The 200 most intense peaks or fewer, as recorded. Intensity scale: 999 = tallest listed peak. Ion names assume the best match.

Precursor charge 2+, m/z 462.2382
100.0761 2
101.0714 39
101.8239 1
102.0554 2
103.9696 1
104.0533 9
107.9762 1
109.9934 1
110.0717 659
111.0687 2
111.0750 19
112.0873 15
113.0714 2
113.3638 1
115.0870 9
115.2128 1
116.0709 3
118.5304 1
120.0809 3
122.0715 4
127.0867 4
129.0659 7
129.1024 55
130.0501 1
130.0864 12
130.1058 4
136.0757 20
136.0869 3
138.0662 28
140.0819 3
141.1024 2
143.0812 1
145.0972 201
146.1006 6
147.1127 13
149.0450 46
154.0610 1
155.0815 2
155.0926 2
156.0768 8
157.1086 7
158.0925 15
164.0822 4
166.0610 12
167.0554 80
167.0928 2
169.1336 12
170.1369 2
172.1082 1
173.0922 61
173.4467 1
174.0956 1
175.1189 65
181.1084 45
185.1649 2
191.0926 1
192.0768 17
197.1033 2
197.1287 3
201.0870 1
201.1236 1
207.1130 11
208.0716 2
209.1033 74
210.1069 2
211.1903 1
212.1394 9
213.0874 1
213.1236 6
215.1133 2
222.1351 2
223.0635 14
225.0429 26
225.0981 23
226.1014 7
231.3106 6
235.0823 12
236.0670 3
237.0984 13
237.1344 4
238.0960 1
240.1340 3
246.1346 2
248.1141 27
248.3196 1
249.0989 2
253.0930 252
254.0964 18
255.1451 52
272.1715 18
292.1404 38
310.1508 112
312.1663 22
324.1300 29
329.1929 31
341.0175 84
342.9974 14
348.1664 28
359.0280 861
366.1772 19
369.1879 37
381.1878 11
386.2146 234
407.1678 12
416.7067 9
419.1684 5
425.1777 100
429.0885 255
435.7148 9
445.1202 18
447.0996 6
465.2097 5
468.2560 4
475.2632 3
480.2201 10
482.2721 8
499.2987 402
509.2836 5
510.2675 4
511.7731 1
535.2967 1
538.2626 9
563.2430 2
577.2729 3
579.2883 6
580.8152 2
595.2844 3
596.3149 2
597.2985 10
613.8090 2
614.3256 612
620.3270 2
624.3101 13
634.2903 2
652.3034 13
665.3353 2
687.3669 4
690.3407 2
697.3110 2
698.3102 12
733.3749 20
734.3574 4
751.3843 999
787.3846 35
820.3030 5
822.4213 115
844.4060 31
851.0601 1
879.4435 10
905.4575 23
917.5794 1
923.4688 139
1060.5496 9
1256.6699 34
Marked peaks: 175.1189 -> y1; 272.1715 -> y2; 329.1929 -> y3; 386.2146 -> y4; 499.2987 -> y5; 614.3256 -> y6; 751.3843 -> y7; 822.4213 -> y8; 173.0922 -> b2; 310.1508 -> b3; 425.1777 -> b4; 538.2626 -> b5; 595.2844 -> b6; 652.3034 -> b7; 157.1086 -> y1-H2O; 158.0925 -> y1-NH3; 255.1451 -> y2-NH3; 312.1663 -> y3-NH3; 369.1879 -> y4-NH3; 482.2721 -> y5-NH3; 596.3149 -> y6-H2O; 597.2985 -> y6-NH3; 733.3749 -> y7-H2O; 734.3574 -> y7-NH3; 155.0815 -> b2-H2O; 292.1404 -> b3-H2O; 407.1678 -> b4-H2O; 577.2729 -> b6-H2O; 634.2903 -> b7-H2O; 366.1772 -> b8-H2O(2+); 145.0972 -> a2; 510.2675 -> a5; 624.3101 -> a7; 923.4688 -> prec; 181.1084 -> AH-CO internal; 209.1033 -> AH internal; 225.0981 -> HD-CO internal; 253.0930 -> HD internal; 324.1300 -> AHD internal; 110.0717 -> Imm-H; 112.0873 -> Imm-R-NH3; 111.0750 -> Imm-H 13C; 146.1006 -> a2 13C; 174.0956 -> b2 13C; 210.1069 -> AH internal 13C; 226.1014 -> HD-CO internal 13C; 254.0964 -> HD internal 13C
Peptide matches: {"TAHDIGGPR": "99%"}
Formula: C38H62N14O13
Calculated monoisotopic mass: 922.4621 Da
Mass error: -0.2 ppm
Bond coverage: 8 of 8
Observed mass: 922.462 Da

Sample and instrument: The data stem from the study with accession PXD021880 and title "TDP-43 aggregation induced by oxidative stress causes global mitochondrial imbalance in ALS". Sample origin: Mus musculus. Enzymatic digestion was performed using trypsin. Spectra from Q Exactive HF. Charge deconvolution was applied to those fragments whose charge was readable.